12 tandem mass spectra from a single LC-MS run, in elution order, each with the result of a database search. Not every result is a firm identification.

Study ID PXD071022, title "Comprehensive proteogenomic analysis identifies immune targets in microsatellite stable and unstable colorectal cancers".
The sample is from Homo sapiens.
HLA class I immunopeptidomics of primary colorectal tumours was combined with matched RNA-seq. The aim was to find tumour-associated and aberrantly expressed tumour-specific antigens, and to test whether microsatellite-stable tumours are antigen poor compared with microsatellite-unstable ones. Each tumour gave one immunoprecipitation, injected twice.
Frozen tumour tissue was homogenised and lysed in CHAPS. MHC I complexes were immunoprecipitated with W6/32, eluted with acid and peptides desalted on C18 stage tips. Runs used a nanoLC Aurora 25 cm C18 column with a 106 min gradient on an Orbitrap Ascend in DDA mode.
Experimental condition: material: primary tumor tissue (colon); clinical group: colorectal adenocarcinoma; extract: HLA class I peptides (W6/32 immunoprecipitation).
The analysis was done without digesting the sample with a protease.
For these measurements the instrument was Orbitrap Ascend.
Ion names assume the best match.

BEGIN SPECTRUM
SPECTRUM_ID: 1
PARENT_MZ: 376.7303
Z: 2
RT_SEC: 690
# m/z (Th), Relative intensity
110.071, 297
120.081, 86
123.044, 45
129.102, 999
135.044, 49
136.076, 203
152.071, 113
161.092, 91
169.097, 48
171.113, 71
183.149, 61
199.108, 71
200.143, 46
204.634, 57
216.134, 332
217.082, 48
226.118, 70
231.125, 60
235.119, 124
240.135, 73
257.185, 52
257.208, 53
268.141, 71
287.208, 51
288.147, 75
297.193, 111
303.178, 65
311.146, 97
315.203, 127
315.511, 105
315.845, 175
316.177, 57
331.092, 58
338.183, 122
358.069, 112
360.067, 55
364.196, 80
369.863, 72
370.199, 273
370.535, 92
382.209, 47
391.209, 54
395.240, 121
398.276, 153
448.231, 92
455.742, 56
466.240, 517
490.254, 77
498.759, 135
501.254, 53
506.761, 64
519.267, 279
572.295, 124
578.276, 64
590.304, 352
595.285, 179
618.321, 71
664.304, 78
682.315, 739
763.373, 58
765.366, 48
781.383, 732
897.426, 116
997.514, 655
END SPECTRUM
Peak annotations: nothing assigned
Likeliest peptide: no reliable match

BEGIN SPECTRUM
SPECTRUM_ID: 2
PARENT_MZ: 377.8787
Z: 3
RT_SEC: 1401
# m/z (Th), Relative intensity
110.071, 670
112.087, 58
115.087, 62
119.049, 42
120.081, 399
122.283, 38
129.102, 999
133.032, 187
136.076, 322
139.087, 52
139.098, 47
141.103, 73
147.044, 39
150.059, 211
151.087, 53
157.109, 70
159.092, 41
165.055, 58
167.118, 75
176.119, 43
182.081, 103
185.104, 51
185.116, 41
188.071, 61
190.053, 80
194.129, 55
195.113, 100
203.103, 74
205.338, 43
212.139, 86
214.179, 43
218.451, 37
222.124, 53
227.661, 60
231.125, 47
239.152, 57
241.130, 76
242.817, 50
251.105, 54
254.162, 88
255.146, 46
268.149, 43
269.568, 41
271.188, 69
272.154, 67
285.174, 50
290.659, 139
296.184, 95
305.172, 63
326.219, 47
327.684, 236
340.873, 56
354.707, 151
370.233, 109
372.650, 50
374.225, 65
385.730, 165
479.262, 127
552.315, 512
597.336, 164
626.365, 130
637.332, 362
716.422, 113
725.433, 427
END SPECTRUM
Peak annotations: 110.07 is immonium H; 120.08 is immonium F; 637.33 is b5-NH3; 327.68 is b5++; 150.06 is y1; 597.34 is b4; 290.66 is b4-NH3++; 479.26 is y8-H2O++; 296.18 is b2-NH3; 157.11 is b2++; 112.09 is immonium R-NH3; 251.11 is y2; 231.13 is y4-NH3++; 268.15 is y5++
Likeliest peptide: RRFHGVKTM
Confidence in the match: probable
Modifications: none
From protein: Unconventional myosin-Id (MYO1D, O94832)
Position in protein: 745-753
Taxon: Homo sapiens
Stretches of unproven order: F3-H4, V6-K7

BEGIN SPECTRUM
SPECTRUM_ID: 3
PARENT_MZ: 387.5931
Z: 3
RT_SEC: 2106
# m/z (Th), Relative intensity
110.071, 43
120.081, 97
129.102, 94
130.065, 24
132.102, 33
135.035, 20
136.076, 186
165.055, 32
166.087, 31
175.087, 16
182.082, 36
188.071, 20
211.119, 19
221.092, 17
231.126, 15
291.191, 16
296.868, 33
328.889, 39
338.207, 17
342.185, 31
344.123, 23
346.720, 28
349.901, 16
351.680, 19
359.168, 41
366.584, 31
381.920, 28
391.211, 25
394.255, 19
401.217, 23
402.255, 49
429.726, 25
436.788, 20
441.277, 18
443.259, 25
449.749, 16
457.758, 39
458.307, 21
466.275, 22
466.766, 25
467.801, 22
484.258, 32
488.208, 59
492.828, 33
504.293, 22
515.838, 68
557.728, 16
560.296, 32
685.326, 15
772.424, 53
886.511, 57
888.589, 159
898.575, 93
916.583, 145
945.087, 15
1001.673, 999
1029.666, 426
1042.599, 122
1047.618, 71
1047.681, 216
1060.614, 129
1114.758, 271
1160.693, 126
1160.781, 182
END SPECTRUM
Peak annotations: 1001.67 is a8; 1029.67 is b8; 136.08 is immonium Y; 888.59 is a7; 916.58 is b7; 898.58 is b7-H2O; 402.26 is b6++; 132.10 is y1; 381.92 is prec-NH3+++; 391.21 is b3; 211.12 is b2-NH3; 338.21 is b5++
Likeliest peptide: ARYKRKLLI
Confidence in the match: probable
Modifications: none
From protein: Histone RNA hairpin-binding protein (SLBP, Q14493)
Position in protein: 93-101
Taxon: Homo sapiens
Stretches of unproven order: A1-Y3, K4-R5

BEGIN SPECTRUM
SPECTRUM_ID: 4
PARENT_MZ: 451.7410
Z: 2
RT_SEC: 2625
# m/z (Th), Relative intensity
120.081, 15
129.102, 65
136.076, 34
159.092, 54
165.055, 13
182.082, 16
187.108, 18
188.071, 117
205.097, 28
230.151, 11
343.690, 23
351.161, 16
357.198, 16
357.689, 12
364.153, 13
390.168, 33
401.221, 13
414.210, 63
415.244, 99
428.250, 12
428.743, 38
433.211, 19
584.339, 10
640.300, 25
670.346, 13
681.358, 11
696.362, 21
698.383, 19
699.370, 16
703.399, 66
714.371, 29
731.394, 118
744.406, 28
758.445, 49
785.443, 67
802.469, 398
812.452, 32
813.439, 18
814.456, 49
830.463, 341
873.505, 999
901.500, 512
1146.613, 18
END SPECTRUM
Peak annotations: 159.09 is immonium W; 744.41 is y6; 205.10 is y1; 698.38 is b7; 681.36 is b7-NH3; 584.34 is b6
Likeliest peptide: GTTKPVNW
Confidence in the match: possible

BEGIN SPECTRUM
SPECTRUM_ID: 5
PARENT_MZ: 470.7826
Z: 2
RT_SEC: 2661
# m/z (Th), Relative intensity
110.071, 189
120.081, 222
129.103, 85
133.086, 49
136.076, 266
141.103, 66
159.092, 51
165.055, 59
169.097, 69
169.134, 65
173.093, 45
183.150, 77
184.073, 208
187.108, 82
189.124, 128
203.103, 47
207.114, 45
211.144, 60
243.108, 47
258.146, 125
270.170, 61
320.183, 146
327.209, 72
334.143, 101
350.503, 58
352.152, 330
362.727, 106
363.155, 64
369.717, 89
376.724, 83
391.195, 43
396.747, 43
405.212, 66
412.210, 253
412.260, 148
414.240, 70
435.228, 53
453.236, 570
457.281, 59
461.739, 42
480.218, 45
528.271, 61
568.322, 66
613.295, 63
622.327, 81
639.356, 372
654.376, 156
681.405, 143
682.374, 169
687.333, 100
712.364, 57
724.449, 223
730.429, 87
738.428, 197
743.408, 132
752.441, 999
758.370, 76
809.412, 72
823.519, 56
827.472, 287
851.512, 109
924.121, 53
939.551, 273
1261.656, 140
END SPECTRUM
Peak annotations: 752.44 is b7; 639.36 is internal PNRSLA; 827.47 is y8; 724.45 is a7; 681.41 is b6; 189.12 is y2; 851.51 is b8; 730.43 is y7; 376.72 is b7++; 183.15 is a2; 414.24 is y8++; 568.32 is b5; 211.14 is b2; 823.52 is a8
Likeliest peptide: LPNRSLAVA
Confidence in the match: probable
Modifications: none
From protein: Proline-rich nuclear receptor coactivator 1 (PNRC1, Q12796)
Position in protein: 78-86
Taxon: Homo sapiens
Stretches of unproven order: N3-S5

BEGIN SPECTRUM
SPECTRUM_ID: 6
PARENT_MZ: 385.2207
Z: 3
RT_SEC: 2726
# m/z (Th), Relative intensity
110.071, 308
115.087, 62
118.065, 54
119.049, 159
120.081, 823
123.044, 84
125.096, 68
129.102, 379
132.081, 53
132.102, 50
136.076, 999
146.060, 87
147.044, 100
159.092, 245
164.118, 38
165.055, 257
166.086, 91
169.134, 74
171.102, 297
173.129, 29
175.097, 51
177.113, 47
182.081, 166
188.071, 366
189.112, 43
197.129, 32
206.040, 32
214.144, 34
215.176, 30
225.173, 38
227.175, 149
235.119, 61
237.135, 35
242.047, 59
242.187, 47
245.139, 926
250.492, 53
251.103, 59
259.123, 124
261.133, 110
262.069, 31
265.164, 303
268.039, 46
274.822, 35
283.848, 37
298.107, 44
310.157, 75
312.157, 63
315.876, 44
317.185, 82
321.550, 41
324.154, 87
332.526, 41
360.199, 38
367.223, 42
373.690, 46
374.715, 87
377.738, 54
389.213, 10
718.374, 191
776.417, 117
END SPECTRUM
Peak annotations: nothing assigned
Likeliest peptide: no confident match

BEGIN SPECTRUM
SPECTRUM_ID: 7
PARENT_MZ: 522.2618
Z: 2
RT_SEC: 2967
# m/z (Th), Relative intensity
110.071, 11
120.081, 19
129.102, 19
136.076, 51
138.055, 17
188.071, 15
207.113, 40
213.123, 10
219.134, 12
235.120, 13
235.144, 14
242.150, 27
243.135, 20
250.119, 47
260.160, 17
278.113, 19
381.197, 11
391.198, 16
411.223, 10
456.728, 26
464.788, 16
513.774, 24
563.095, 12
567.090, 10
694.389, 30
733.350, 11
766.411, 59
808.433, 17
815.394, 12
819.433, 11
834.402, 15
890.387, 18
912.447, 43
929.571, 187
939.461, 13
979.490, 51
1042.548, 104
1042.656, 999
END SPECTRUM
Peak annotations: nothing assigned
Likeliest peptide: not identified

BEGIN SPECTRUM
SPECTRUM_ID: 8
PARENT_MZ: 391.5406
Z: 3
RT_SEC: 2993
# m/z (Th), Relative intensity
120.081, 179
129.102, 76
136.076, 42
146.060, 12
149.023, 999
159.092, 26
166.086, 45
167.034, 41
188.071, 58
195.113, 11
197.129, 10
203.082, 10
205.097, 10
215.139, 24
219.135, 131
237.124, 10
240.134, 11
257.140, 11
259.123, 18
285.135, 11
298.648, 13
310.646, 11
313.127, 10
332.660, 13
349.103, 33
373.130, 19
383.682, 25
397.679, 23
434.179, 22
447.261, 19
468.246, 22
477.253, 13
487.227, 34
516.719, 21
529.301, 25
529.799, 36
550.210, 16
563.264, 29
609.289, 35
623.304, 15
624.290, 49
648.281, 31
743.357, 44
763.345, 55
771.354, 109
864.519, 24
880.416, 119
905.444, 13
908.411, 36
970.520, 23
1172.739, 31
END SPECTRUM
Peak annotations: nothing assigned
Likeliest peptide: no reliable match

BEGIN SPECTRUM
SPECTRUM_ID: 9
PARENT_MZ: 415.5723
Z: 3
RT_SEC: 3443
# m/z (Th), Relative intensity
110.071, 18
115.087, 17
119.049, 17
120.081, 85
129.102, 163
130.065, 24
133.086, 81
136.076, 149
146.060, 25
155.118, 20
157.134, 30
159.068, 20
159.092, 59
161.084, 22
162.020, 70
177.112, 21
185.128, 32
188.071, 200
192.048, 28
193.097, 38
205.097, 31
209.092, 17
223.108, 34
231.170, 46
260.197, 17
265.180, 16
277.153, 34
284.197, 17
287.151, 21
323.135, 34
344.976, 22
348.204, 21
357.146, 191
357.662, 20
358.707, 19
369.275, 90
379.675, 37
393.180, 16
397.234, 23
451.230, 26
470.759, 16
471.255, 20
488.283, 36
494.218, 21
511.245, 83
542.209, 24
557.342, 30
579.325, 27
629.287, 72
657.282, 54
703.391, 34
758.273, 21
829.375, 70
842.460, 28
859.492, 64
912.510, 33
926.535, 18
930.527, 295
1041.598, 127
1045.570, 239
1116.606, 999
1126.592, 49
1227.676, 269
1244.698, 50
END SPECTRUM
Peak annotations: 1116.61 is y9; 1045.57 is y8; 859.49 is y7; 159.09 is immonium W; 1244.70 is prec; 703.39 is y6; 205.10 is y1; 842.46 is y7-NH3
Likeliest peptide: KAWRGTLARW
Confidence in the match: probable
Modifications: none
From protein: Unconventional myosin-Ig (MYO1G, B0I1T2)
Position in protein: 719-728
Taxon: Homo sapiens
Stretches of unproven order: G5-R9

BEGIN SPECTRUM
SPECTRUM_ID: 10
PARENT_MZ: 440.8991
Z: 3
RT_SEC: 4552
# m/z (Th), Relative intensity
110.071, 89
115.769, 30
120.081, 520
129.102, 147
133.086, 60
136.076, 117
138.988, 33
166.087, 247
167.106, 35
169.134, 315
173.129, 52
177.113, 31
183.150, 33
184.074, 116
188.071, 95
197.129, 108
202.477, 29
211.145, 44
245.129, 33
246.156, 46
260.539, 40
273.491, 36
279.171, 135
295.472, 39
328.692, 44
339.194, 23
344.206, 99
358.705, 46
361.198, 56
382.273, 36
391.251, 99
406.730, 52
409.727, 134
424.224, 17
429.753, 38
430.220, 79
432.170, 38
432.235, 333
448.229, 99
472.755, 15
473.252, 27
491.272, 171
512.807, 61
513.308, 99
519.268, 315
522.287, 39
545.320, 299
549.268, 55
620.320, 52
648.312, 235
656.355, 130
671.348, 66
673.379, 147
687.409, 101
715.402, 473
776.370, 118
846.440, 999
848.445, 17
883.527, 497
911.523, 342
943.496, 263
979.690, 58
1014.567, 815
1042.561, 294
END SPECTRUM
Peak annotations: 120.08 is immonium F; 432.24 is y3; 519.27 is b5; 545.32 is y4; 648.31 is b6; 491.27 is a5; 673.38 is y5; 656.36 is y5-NH3; 776.37 is b7; 448.23 is b4; 430.22 is b4-H2O; 361.20 is b3; 620.32 is a6
Likeliest peptide: RGFSAEQIARW
Confidence in the match: confident
Modifications: none
From protein: Dolichyl-diphosphooligosaccharide--protein glycosyltransferase subunit MAGT1 (MAGT1, Q9H0U3)
Position in protein: 159-169
Taxon: Homo sapiens
Stretches of unproven order: R1-F3, A9-W11

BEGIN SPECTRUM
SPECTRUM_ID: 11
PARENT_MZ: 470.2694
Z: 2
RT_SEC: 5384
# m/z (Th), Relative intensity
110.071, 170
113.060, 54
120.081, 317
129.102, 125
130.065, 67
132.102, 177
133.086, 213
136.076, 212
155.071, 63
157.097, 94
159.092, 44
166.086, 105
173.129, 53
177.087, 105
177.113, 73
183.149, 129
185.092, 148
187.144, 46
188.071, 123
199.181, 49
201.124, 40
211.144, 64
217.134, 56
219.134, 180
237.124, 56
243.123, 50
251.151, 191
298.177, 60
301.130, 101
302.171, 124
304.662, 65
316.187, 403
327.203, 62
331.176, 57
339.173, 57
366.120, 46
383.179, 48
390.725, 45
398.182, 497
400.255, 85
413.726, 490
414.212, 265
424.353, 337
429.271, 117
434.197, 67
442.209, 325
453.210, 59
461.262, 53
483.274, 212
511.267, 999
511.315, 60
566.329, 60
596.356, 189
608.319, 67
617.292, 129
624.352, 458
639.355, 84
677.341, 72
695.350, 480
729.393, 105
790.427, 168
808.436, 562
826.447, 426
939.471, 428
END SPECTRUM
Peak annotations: 511.27 is b4; 808.44 is b7; 398.18 is internal PYH; 413.73 is y7++; 695.35 is internal PYHLPS; 624.35 is b5; 826.45 is y7; 316.19 is y3; 414.21 is internal YHL; 483.27 is a4; 136.08 is immonium Y; 251.15 is internal HL; 596.36 is a5; 219.13 is y2; 132.10 is y1; 110.07 is immonium H; 790.43 is b7-H2O; 185.09 is internal PS; 183.15 is a2; 429.27 is y4; 729.39 is y6; 301.13 is internal YH; 157.10 is internal PS-CO; 608.32 is internal PYHLP; 211.14 is b2; 566.33 is y5; 298.18 is y3-H2O; 461.26 is prec-H2O++; 201.12 is y2-H2O
Likeliest peptide: LPYHLPSI
Confidence in the match: confident
Modifications: none
From protein: Rho GTPase-activating protein 30 (ARHGAP30, Q7Z6I6)
Position in protein: 249-256
Taxon: Homo sapiens
Stretches of unproven order: none

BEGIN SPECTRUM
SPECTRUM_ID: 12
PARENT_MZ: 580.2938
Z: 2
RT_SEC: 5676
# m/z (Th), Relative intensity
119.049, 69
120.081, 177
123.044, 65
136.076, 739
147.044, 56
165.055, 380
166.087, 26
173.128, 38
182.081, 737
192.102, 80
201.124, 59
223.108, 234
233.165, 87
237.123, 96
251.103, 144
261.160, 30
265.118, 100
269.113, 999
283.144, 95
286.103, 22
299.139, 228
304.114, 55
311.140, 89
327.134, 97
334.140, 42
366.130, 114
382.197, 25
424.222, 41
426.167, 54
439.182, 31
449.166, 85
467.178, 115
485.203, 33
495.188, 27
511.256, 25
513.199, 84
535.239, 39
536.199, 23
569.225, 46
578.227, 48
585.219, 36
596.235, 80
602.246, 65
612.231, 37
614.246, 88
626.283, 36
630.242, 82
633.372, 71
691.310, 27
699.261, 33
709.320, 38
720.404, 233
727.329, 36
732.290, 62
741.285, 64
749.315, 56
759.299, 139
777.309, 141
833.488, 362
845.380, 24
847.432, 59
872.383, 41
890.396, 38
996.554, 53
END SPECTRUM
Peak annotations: nothing assigned
Likeliest peptide: none found
A peptide near this m/z would explain some peaks: YTSDYFISY (2+), giving 182.08 is y1; 265.12 is b2; 269.11 is y2; 382.20 is y3; 467.18 is b4; 630.24 is b5; 777.31 is b6; 890.40 is b7